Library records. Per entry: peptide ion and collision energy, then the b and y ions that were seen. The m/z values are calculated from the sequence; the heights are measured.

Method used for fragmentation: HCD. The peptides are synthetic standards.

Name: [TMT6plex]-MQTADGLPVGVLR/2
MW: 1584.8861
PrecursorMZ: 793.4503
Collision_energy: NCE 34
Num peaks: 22
175.119 32 y1
288.203 5 y2
361.211 34 b1
387.271 3 y3
444.293 5 y4
489.269 24 b2
590.317 12 b3
640.414 21 y6
661.354 7 b4
753.498 3 y7
776.381 66 b5
810.520 100 y8
833.402 22 b6
925.547 10 y9
946.487 50 b7
996.584 11 y10
1097.631 15 y11
1142.608 7 b9
1199.629 5 b10
1225.690 18 y12
1298.698 7 b11
1411.782 7 b12

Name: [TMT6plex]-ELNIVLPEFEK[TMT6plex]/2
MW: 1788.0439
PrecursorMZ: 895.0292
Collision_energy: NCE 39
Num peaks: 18
359.213 93 b1
376.276 59 y1
439.745 1 y5++
472.297 36 b2
505.318 18 y2
586.340 100 b3
652.387 26 y3
699.424 68 b4
781.429 6 y4
798.492 64 b5
878.482 85 y5
911.576 31 b6
991.566 24 y6
1090.635 14 y7
1137.672 2 b8
1203.719 3 y8
1317.762 3 y9
1430.846 1 y10

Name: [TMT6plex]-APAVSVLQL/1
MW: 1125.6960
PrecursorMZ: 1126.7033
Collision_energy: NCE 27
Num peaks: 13
260.160 3 y2
301.207 45 b1
373.245 2 y3
398.260 3 b2
469.297 24 b3
559.345 2 y5
568.366 71 b4
655.398 47 b5
658.413 1 y6
754.466 89 b6
826.503 58 y8
867.550 100 b7
995.609 76 b8

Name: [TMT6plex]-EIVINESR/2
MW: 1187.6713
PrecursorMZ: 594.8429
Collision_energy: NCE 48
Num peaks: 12
175.119 59 y1
262.151 81 y2
359.213 100 b1
391.194 5 y3
472.297 78 b2
505.237 5 y4
571.365 56 b3
618.321 5 y5
684.449 10 b4
717.389 4 y6
798.492 4 b5
830.473 5 y7

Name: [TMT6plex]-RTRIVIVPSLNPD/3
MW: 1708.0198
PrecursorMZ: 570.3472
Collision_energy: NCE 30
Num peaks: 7
231.098 66 y2
345.140 3 y3
484.832 1 b6++
534.366 7 b7++
626.409 14 b9++
682.951 23 b10++
739.972 100 b11++

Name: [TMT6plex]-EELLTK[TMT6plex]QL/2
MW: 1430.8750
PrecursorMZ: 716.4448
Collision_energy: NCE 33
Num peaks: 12
359.213 43 b1
488.255 50 b2
586.868 59 b6++
601.339 50 b3
617.418 22 y3
650.897 100 b7++
714.424 45 b4
718.466 43 y4
815.471 17 b5
831.550 28 y5
944.634 24 y6
1073.677 21 y7

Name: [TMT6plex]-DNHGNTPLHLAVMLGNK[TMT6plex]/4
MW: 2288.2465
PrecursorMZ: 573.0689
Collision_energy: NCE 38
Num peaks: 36
298.653 8 b3++
327.164 7 b4++
330.716 1 y4++
345.197 10 b1
376.276 60 y1
384.185 10 b5++
404.576 10 y9+++
405.874 78 b9+++
434.709 20 b6++
443.568 43 b10+++
459.240 8 b2
467.247 61 b11+++
483.236 6 b7++
490.319 21 y2
500.270 8 b12+++
539.778 75 b8++
547.340 100 y3
565.326 2 y14+++
596.299 4 b3
600.652 4 b15+++
606.360 13 y9++
608.307 77 b9++
653.320 2 b4
660.424 41 y4
664.849 27 b10++
700.368 51 b11++
711.429 4 y11++
749.902 20 b12++
791.465 23 y5
815.422 2 b13++
847.485 2 y14++
868.411 6 b6
890.533 9 y6
961.570 7 y7
1074.654 1 y8
1078.548 13 b8

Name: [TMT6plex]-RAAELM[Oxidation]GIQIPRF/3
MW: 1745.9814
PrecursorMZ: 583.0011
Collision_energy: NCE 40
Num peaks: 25
166.086 6 y1
193.639 11 b1++
210.124 4 y3++
229.158 5 b2++
264.676 8 b3++
322.187 7 y2
329.198 100 b4++
385.740 32 b5++
419.240 58 y3
459.257 17 b6++
487.768 20 b7++
528.346 3 b3
532.324 33 y4
544.310 14 b8++
608.339 17 b9++
657.388 23 b4
660.383 59 y5
664.882 2 b10++
770.472 10 b5
773.467 9 y6
830.488 38 y7
974.529 3 b7
977.524 1 y8
1087.613 2 b8
1215.672 1 b9

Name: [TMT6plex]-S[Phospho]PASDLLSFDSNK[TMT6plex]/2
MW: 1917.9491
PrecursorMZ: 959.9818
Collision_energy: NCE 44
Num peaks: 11
376.276 90 y1
397.169 68 b1
490.319 30 y2
565.258 4 b3
577.351 100 y3
692.378 29 y4
767.317 8 b5
839.446 20 y5
926.478 35 y6
1039.562 7 y7
1152.646 10 y8